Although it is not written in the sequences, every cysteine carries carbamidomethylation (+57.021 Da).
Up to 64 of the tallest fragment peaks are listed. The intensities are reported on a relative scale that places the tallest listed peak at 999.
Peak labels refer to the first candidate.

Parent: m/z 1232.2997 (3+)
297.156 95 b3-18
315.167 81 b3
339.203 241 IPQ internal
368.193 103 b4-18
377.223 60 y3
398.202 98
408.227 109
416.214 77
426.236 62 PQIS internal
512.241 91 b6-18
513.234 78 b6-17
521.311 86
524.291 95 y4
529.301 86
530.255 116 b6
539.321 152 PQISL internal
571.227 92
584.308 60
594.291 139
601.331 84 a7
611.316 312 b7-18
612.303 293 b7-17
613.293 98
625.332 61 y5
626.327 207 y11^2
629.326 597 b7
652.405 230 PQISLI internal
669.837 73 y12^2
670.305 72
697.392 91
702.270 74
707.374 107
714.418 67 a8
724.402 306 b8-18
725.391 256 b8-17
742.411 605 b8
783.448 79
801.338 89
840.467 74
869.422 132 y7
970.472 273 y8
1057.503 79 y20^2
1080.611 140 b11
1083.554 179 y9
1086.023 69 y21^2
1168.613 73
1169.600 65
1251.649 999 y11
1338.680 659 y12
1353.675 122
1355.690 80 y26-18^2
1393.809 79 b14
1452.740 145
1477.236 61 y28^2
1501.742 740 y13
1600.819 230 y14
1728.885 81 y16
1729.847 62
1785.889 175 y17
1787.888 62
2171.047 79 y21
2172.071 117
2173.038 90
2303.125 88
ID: NVTASGVIPQISLIMGPCAGGAVYSPALTD[-18.0106]FTFMVK
Estimated probability: 0.85
Next best: another sequence or form (prob. 0.15)
Elemental formula: C167H264N40O48S3
Calculated mass: 3693.8609 Da
Error: +4.4 ppm
Share of listed intensity explained: 79%
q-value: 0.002
Organism: Homo sapiens
Precursor neutral mass: 3693.877 Da
Stretches of unproven order: N1-T3, A4-G6, P9-I11, S12-I14, P17-A19, G21-A22, P26-A27, D30-F31, M34-K36

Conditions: The biological material was derived from Homo sapiens. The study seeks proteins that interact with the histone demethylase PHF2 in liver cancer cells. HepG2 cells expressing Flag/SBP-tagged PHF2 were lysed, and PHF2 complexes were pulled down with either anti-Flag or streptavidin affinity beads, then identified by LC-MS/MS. Recorded for this sample: strain: HepG2; material: cells; genotype: overexpression of Flag/SBP-tagged PHF2; extract: streptavidin affinity pull-down; treatment: bait: Flag/SBP-PHF2. The enzyme used for digestion was trypsin. Instrument = Q Exactive; fragmentation = HCD.